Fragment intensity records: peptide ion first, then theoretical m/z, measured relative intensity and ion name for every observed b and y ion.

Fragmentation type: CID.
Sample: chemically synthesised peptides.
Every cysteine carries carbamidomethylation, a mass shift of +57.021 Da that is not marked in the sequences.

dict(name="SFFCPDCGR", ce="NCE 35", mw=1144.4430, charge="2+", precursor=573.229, peaks=[(175.119, 3, "y1"), (232.140, 2, "y2"), (235.108, 20, "b2"), (254.103, 1, "y4^2"), (302.629, 3, "y5^2"), (382.176, 25, "b3"), (382.644, 25, "y6^2"), (392.171, 10, "y3"), (456.179, 95, "y7^2"), (507.198, 4, "y4"), (529.713, 17, "y8^2"), (542.207, 48, "b4"), (604.251, 100, "y5"), (639.260, 8, "b5"), (754.286, 26, "b6"), (764.281, 59, "y6"), (911.350, 38, "y7"), (914.317, 3, "b7"), (971.339, 1, "b8")])

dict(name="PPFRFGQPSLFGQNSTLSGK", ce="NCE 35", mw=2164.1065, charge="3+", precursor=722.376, peaks=[(204.134, 1, "y2"), (253.153, 1, "y5^2"), (291.166, 15, "y3"), (296.669, 1, "y6^2"), (323.179, 1, "b5^2"), (342.181, 5, "b3"), (353.690, 1, "y7^2"), (404.250, 8, "y4"), (415.719, 29, "b7^2"), (446.230, 7, "y9^2"), (464.245, 5, "b8^2"), (498.282, 5, "b4"), (505.298, 7, "y5"), (507.761, 40, "b9^2"), (519.764, 14, "y10^2"), (564.303, 37, "b10^2"), (576.306, 13, "y11^2"), (592.330, 16, "y6"), (637.838, 63, "b11^2"), (645.351, 5, "b5"), (666.348, 13, "b12^2"), (668.349, 50, "y13^2"), (702.372, 13, "b6"), (706.373, 31, "y7"), (730.378, 7, "b13^2"), (732.378, 5, "y14^2"), (787.399, 26, "b14^2"), (830.431, 57, "b7"), (834.423, 16, "y16^2"), (834.432, 16, "y8"), (881.439, 14, "b16^2"), (891.453, 100, "y9"), (927.484, 3, "b8"), (937.981, 12, "b17^2"), (986.008, 21, "y18^2"), (1010.008, 3, "b19^2"), (1014.516, 7, "b9"), (1034.534, 81, "y19^2"), (1038.521, 77, "y10"), (1127.600, 16, "b10"), (1151.605, 15, "y11"), (1238.638, 3, "y12"), (1274.668, 3, "b11"), (1331.690, 2, "b12"), (1335.690, 5, "y13"), (1459.748, 1, "b13"), (1520.770, 1, "y15"), (1761.871, 1, "b16")])

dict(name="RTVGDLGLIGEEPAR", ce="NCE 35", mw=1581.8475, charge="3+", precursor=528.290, peaks=[(172.108, 1, "y3^2"), (175.119, 1, "y1"), (236.629, 1, "y4^2"), (246.156, 1, "y2"), (258.156, 1, "b2"), (265.140, 1, "b5^2"), (301.151, 1, "y5^2"), (329.661, 3, "y6^2"), (343.209, 15, "y3"), (350.193, 1, "b7^2"), (357.224, 1, "b3"), (386.203, 36, "y7^2"), (406.735, 32, "b8^2"), (414.246, 1, "b4"), (442.745, 2, "y8^2"), (463.277, 97, "b9^2"), (471.256, 1, "y9^2"), (472.251, 13, "y4"), (491.788, 23, "b10^2"), (529.273, 1, "b5"), (556.309, 10, "b11^2"), (585.312, 1, "y11^2"), (601.294, 20, "y5"), (620.830, 16, "b12^2"), (642.357, 2, "b6"), (658.315, 100, "y6"), (669.357, 1, "b13^2"), (699.378, 8, "b7"), (704.875, 4, "b14^2"), (771.400, 13, "y7"), (812.462, 51, "b8"), (884.484, 1, "y8"), (925.547, 3, "b9"), (941.505, 1, "y9"), (982.568, 1, "b10"), (1111.611, 1, "b11")])

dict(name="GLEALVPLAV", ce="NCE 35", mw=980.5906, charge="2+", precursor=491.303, peaks=[(171.113, 1, "b2"), (189.123, 1, "y2"), (300.155, 1, "b3"), (302.207, 1, "y3"), (371.193, 3, "b4"), (399.260, 27, "y4"), (484.277, 91, "b5"), (498.329, 100, "y5"), (583.345, 45, "b6"), (611.413, 2, "y6"), (680.398, 1, "b7"), (682.450, 1, "y7"), (793.482, 1, "b8"), (811.492, 1, "y8"), (864.519, 5, "b9"), (924.576, 1, "y9")])